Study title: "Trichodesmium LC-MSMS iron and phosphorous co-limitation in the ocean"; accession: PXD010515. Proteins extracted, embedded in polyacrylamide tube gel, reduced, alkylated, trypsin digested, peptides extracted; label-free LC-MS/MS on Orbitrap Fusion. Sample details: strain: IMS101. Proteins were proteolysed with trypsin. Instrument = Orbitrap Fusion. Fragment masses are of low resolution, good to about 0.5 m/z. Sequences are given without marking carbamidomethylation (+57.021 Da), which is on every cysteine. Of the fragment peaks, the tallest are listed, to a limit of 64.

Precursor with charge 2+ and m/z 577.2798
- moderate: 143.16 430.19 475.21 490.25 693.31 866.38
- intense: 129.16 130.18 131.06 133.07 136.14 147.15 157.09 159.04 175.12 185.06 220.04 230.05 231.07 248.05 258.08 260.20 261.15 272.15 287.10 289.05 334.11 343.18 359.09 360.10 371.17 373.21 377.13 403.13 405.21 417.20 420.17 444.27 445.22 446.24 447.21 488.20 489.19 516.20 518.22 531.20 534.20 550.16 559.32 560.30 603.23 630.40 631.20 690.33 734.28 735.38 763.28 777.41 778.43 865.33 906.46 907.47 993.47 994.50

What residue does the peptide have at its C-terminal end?
Lysine [K].

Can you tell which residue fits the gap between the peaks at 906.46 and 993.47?
The two peaks differ by 87.01; this matches serine (S), residue mass 87.03.

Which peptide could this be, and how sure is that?
CSEFADAIIK (almost certain, 99%)

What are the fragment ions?
- 129.16: y1-H2O
- 133.07: a1
- 147.15: y1
- 220.04: a2
- 230.05: b2-H2O
- 248.05: b2
- 260.20: y2
- 359.09: b3-H2O
- 373.21: y3
- 377.13: b3
- 444.27: y4
- 559.32: y5
- 630.40: y6
- 763.28: b7-H2O
- 777.41: y7
- 778.43: y7 isotope
- 906.46: y8
- 907.47: y8 isotope
- 993.47: y9
- 994.50: y9 isotope

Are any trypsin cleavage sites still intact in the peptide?
The peptide contains none.

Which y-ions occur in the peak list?
y1, y2, y3, y4, y5, y6, y7, y8 and y9.

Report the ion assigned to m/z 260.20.
m/z 260.20 = y2; the last 2 residues (IK), charge 1+.